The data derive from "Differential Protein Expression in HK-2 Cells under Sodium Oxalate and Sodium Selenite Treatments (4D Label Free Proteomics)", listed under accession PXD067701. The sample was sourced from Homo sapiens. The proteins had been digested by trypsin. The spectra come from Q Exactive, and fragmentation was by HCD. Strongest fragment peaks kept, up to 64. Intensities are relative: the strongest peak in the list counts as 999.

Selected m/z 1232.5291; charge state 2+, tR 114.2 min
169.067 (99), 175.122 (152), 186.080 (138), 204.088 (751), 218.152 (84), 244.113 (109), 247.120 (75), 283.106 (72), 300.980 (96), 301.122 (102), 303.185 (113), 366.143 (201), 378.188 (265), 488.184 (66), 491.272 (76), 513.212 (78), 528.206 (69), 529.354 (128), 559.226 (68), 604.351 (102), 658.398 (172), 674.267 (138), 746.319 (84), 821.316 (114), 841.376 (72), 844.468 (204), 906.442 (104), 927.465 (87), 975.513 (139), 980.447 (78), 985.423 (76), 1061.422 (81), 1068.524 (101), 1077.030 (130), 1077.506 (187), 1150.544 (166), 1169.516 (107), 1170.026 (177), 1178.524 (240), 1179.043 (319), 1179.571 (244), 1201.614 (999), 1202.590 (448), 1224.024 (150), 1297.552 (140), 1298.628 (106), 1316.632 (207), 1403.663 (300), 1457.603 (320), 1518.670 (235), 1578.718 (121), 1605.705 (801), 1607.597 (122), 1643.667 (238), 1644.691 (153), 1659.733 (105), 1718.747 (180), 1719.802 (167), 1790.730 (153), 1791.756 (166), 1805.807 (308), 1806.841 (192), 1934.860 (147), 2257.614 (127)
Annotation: 218.152 y2, 244.113 a2, 378.188 y3, 488.184 b4, 491.272 y4, 559.226 b5, 604.351 y5, 821.316 b7, 1150.544 y9, 1224.024 p-NH3^2+, 1457.603 y11
Top hit: C[Pyro-carbamidomethyl]KESADFWC[Carbamidomethyl]FEC[Carbamidomethyl]EQLLC[Carbamidomethyl]AK
How sure: 35%